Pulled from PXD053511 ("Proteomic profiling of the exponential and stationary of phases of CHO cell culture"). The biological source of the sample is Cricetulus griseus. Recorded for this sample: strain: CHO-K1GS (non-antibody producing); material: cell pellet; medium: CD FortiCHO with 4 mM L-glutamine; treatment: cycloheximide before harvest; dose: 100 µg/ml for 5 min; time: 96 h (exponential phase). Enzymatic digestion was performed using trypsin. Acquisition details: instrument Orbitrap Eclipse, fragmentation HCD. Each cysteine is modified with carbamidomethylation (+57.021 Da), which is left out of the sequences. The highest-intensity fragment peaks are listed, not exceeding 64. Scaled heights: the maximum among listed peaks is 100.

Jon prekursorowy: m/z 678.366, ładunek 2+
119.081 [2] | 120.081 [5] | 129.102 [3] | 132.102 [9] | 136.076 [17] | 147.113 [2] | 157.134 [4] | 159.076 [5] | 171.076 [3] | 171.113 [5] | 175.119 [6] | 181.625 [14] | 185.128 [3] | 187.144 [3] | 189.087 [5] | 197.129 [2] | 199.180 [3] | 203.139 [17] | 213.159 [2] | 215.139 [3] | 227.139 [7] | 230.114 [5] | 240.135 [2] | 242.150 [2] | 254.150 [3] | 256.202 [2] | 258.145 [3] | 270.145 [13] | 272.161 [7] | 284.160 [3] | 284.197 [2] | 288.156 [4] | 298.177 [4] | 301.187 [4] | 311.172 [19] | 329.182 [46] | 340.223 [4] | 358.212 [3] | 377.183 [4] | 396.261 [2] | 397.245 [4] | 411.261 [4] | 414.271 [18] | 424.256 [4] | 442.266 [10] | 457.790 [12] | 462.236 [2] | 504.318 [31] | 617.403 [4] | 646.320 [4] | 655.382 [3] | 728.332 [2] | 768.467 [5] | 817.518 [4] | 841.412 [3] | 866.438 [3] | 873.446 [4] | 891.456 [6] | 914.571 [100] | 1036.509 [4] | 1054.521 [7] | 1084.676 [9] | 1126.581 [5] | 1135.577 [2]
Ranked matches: {"STVFGTALNYVAL": "confident, 99%"}
Modified residues: none; Formula: C63H98N14O19; Intensity explained: 23%; Backbone bonds with an ion: 6 of 12; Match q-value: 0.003; Neutral mass: 1354.717 Da; Termini: one end was not made by the enzyme
Labelled peaks:
119.081 [2] = unknown | 120.081 [5] = Imm-F | 129.102 [3] = unknown | 132.102 [9] = y1 | 136.076 [17] = Imm-Y | 147.113 [2] = unknown | 157.134 [4] = unknown | 159.076 [5] = unknown | 171.076 [3] = b2-H2O | 171.113 [5] = unknown | 175.119 [6] = unknown | 181.625 [14] = unknown | 185.128 [3] = y2-H2O | 187.144 [3] = unknown | 189.087 [5] = b2 | 197.129 [2] = unknown | 199.180 [3] = unknown | 203.139 [17] = y2 | 213.159 [2] = unknown | 215.139 [3] = unknown | 227.139 [7] = unknown | 230.114 [5] = int(GTA) | 240.135 [2] = unknown | 242.150 [2] = unknown | 254.150 [3] = unknown | 256.202 [2] = unknown | 258.145 [3] = unknown | 270.145 [13] = b3-H2O | 272.161 [7] = unknown | 284.160 [3] = unknown | 284.197 [2] = y3-H2O | 288.156 [4] = b3 | 298.177 [4] = unknown | 301.187 [4] = unknown | 311.172 [19] = unknown | 329.182 [46] = unknown | 340.223 [4] = unknown | 358.212 [3] = unknown | 377.183 [4] = int(NYV) | 396.261 [2] = unknown | 397.245 [4] = unknown | 411.261 [4] = unknown | 414.271 [18] = unknown | 424.256 [4] = unknown | 442.266 [10] = unknown | 457.790 [12] = unknown | 462.236 [2] = int(ALNY) | 504.318 [31] = unknown | 617.403 [4] = unknown | 646.320 [4] = b7-H2O | 655.382 [3] = unknown | 728.332 [2] = unknown | 768.467 [5] = unknown | 817.518 [4] = unknown | 841.412 [3] = unknown | 866.438 [3] = unknown | 873.446 [4] = b9-H2O | 891.456 [6] = b9 | 914.571 [100] = unknown | 1036.509 [4] = b10-H2O | 1054.521 [7] = b10 | 1084.676 [9] = unknown | 1126.581 [5] = unknown | 1135.577 [2] = b11-H2O